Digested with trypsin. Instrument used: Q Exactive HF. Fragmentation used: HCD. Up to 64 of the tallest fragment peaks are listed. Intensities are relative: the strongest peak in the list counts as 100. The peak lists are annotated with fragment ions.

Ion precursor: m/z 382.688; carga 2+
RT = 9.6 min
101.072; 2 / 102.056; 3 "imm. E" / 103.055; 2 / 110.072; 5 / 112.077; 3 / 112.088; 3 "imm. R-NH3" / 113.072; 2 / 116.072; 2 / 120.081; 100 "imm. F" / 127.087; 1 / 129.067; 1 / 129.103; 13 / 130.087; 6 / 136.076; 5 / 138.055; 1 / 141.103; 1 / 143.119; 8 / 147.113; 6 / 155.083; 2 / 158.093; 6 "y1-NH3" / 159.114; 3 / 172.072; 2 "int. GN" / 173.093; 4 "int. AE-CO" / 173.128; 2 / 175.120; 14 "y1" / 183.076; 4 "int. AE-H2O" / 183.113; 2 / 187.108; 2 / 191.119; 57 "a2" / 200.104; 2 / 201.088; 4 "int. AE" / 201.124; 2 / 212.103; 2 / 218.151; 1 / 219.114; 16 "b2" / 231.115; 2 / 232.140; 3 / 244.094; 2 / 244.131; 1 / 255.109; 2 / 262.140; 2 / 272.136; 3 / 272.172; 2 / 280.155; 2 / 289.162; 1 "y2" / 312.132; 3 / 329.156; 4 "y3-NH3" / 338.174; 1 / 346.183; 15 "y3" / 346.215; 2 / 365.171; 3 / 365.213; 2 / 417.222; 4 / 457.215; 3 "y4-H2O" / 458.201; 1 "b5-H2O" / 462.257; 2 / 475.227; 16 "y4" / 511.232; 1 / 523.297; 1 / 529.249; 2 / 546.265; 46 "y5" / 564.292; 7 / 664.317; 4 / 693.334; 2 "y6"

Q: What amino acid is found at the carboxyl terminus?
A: It is arginine (R).

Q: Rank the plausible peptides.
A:
1. AFAEGNR 0.99